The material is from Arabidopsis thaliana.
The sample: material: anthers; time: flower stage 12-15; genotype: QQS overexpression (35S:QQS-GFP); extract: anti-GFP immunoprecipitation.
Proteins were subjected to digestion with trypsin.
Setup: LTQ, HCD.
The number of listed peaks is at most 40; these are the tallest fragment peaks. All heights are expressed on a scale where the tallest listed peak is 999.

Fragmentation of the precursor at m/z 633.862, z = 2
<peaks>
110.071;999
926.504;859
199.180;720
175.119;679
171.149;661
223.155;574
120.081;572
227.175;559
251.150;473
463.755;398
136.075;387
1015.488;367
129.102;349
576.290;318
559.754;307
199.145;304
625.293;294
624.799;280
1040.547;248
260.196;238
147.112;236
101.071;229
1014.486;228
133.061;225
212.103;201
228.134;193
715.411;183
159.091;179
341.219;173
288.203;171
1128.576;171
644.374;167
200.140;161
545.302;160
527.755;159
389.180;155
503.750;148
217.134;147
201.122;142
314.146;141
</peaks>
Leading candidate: LLNPNAVQELR - secure
Modified residues: none
Chemical formula: C55H95N17O17
Bond coverage: 7 of 10
Termini: one end was not made by the enzyme
Order not shown by the fragments: P4-N5, Q8-E9
Peak assignments: 175.119 [y1] | 288.203 [y2] | 545.302 [y4] | 644.374 [y5] | 715.411 [y6] | 926.504 [y8] | 463.755 [y8^2] | 1040.547 [y9] | 227.175 [b2] | 341.219 [b3] | 199.180 [a2] | 101.071 [imm Q]